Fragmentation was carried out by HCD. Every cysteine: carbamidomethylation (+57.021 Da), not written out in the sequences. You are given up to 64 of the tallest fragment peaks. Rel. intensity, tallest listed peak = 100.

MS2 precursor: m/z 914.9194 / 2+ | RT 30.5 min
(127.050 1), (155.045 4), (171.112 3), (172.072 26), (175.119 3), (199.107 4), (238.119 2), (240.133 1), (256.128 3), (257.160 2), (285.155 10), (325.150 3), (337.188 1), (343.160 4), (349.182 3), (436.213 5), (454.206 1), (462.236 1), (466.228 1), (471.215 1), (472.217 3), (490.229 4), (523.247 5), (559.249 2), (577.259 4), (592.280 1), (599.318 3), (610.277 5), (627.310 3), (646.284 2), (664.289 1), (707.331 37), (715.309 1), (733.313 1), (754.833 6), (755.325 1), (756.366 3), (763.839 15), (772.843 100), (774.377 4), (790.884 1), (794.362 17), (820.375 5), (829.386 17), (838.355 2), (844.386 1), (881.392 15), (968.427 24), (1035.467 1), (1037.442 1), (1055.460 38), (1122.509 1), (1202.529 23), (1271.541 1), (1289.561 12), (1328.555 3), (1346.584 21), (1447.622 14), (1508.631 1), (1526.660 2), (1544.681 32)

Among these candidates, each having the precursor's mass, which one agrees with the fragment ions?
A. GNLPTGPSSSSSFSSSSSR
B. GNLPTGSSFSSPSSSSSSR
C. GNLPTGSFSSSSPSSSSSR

Result: C, GNLPTGSFSSSSPSSSSSR. Matches among the b and y ions: 14 for A, 19 for B and 23 for C.

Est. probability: 99%
Assignments:
175.12: y1
349.18: y3
436.21: y4
523.25: y5
610.28: y6
707.33: y7
794.36: y8
881.39: y9
968.43: y10
1055.46: y11
1202.53: y12
1289.56: y13
1346.58: y14
1447.62: y15
1544.68: y16
772.84: y16++
829.39: y17++
172.07: b2
285.16: b3
627.31: b7
774.38: b8
1035.47: b11
1122.51: b12
1037.44: y11-H2O
1271.54: y13-H2O
715.31: y15-H2O++
1526.66: y16-H2O
763.84: y16-H2O++
820.38: y17-H2O++
155.05: b2-NH3
466.23: b5-NH3
756.37: b8-H2O
844.39: b9-NH3
257.16: a3
599.32: a7
171.11: int(PT-CO)
199.11: int(PT)
238.12: int(PTG-H2O)
256.13: int(PTG)
343.16: int(PTGS)
490.23: int(PTGSF)
577.26: int(PTGSFS)